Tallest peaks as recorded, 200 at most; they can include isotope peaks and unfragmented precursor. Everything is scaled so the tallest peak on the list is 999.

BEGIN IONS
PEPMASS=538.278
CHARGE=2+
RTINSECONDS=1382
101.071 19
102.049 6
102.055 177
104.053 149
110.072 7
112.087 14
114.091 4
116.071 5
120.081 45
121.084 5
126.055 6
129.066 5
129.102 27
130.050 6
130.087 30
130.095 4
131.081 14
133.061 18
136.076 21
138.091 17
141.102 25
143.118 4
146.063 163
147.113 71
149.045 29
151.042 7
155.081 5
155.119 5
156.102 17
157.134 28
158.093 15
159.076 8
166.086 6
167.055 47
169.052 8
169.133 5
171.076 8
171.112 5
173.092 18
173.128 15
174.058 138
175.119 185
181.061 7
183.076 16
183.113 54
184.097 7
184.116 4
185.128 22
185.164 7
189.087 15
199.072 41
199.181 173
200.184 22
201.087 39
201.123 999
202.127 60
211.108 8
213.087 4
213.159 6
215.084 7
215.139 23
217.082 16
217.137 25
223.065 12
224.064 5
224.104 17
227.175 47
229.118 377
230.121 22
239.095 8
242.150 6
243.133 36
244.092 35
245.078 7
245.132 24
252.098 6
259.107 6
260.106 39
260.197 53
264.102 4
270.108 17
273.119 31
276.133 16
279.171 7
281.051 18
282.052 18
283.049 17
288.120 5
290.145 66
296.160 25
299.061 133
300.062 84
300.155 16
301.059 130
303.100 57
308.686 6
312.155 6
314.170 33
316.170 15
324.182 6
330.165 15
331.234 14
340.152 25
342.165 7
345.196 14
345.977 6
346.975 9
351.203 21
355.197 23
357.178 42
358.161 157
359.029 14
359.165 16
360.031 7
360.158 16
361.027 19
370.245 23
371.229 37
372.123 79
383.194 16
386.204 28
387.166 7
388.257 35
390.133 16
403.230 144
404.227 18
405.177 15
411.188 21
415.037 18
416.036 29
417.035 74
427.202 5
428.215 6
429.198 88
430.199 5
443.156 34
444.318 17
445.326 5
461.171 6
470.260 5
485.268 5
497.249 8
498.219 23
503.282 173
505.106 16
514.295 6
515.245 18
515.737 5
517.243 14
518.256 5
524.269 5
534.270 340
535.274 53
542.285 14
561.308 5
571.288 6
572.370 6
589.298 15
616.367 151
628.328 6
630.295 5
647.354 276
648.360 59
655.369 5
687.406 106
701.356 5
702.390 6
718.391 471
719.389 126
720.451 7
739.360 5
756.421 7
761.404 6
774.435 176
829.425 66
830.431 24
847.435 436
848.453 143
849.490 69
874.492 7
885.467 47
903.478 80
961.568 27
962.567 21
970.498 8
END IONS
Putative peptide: DLEALMLDR
ID confidence: 0.99
Mods: none
Formula: C45H78N12O16S
Explained intensity: 56%
Backbone bonds with an ion: 7 of 8
Organism: Mus musculus
Precursor neutral mass: 1074.541 Da
Residues whose order the peaks leave open: D1-L2
Marked peaks:
102.055: imm. E
104.053: imm. M
112.087: imm. R-NH3
157.134: internal AL-CO
158.093: y1-NH3
173.092: internal EA-CO
175.119: y1
183.076: internal EA-H2O
185.128: internal AL
201.087: internal EA
201.123: a2
202.127: a2 iso1
211.108: b2-H2O
215.139: internal LE-CO
217.137: internal LM-CO
229.118: b2
230.121: b2 iso1
243.133: internal LE
245.132: internal LM
273.119: y2-NH3
290.145: y2
296.160: internal LEA-H2O
314.170: internal LEA
316.170: internal ALM
324.182: y5++
330.165: a3
340.152: b3-H2O
358.161: b3
359.165: b3 iso1
360.158: internal MLD
386.204: y3-NH3
403.230: y3
411.188: b4-H2O
429.198: b4
430.199: b4 iso1
517.243: y4-NH3
524.269: b5-H2O
534.270: y4
535.274: y4 iso1
542.285: b5
647.354: y5
648.360: y5 iso1
718.391: y6
719.389: y6 iso1
829.425: y7-H2O
830.431: y7-H2O iso1
847.435: y7

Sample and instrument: Organism: Mus musculus. The study looked for proteins secreted by brown adipocytes that could drive browning of white fat. Serum-free conditioned medium from differentiated immortalized mouse brown adipocytes was concentrated and profiled by gel-based LC-MS/MS proteomics to catalogue secreted proteins. Sample details: strain: immortalized brown preadipocytes; material: conditioned medium of differentiated brown adipocytes; medium: serum-free medium, 24 h; extract: 3-kDa concentrated secreted proteins, in-gel tryptic digest. Proteolytic enzyme: trypsin. What were the spectra measured on? Q Exactive.